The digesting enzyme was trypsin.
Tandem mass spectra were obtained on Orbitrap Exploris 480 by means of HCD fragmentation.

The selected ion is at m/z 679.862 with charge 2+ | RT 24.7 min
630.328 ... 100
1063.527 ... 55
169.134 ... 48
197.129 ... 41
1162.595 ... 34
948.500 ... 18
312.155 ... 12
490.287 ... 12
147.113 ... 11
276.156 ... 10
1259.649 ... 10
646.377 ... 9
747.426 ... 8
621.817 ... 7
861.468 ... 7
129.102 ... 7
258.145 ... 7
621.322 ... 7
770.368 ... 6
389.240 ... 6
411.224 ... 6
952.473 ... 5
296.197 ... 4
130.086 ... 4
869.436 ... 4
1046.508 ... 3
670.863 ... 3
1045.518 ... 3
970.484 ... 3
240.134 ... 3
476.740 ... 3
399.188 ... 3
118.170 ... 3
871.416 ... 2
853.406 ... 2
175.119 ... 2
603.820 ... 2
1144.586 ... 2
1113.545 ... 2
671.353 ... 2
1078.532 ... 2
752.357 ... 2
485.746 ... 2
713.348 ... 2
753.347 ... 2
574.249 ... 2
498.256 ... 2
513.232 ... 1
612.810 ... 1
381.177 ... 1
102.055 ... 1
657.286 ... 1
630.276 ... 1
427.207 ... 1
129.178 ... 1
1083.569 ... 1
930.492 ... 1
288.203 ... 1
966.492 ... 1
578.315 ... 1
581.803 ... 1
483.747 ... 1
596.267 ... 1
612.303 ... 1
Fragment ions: 147.113 y1 +K | 276.156 y2 +E | 389.240 y3 +I | 490.287 y4 +T | 646.377 y6 +GV | 747.426 y7 +T | 861.468 y8 +N | 948.500 y9 +S | 1063.527 y10 +D | 1162.595 y11 +V | 581.803 y11^2 | 1259.649 y12 +P | 630.328 y12^2 | 197.129 b2 +VP | 296.197 b3 +V | 411.224 b4 +D | 498.256 b5 +S | 612.303 b6 +N | 713.348 b7 +T | 770.368 b8 +G | 869.436 b9 +V | 970.484 b10 +T | 1083.569 b11 +I | 129.102 y1-H2O | 130.086 y1-NH3 | 258.145 y2-H2O | 930.492 y9-H2O | 1045.518 y10-H2O | 1046.508 y10-NH3 | 1144.586 y11-H2O | 621.322 y12-H2O^2 | 621.817 y12-NH3^2 | 752.357 b8-H2O | 753.347 b8-NH3 | 952.473 b10-H2O | 169.134 a2 | 670.863 parent-H2O^2 | 671.353 parent-NH3^2 | 312.155 int(PVD) | 399.188 int(PVDS) | 513.232 int(PVDSN) | 102.055 imm. E
Best match: VPVDSNTGVTIEK
Confidence: 0.99
Elemental formula: C58H99N15O22
Share of listed intensity explained: 92%
Bond coverage: 12 of 12
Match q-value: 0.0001
Protein match: Succinate--CoA ligase [ADP-forming] subunit beta (sucC1, D6B449)
Position in protein: 140-152
Species: Streptomyces albidoflavus
Neutral mass: 1357.709 Da